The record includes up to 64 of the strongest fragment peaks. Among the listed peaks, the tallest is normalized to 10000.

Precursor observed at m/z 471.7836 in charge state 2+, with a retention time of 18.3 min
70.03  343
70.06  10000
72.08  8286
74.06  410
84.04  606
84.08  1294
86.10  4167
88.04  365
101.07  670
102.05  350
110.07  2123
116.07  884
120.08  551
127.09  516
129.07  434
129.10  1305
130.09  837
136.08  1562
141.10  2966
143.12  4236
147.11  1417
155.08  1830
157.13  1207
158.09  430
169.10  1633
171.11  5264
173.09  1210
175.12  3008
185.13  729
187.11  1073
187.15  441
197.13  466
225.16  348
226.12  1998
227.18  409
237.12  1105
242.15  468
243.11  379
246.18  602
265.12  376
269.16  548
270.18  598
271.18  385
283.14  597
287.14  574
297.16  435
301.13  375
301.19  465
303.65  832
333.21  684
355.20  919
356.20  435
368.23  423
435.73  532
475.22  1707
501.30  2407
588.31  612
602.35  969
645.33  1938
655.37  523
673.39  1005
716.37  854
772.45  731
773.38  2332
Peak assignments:
y(1): 147.11
y(2): 333.21
y(4): 501.30
y(5): 602.35
y(6): 673.39
y(7): 772.45
b(2): 171.11
b(3): 270.18
y(1)-H2O: 129.10
y(1)-NH3: 130.09
y(6)-H2O: 655.37
a(2): 143.12
PA-CO internal: 141.10
AT-H2O internal: 155.08
PA internal: 169.10
AT internal: 173.09
AVA internal: 242.15
PAK[Carboxymethyl] internal: 355.20
Imm-P: 70.06
Imm-V: 72.08
Imm-T: 74.06
Imm-K-NH3: 84.08
Likeliest peptide: VAVATPAK[Carboxymethyl]K - 0.75
Neutral mass: 941.553 Da

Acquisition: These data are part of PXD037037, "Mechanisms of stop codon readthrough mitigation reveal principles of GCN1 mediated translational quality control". Organisms in this study: Caenorhabditis elegans and Homo sapiens. The peptides result from digestion with trypsin. The instrument in this experiment was Q Exactive HF; ions were fragmented by HCD.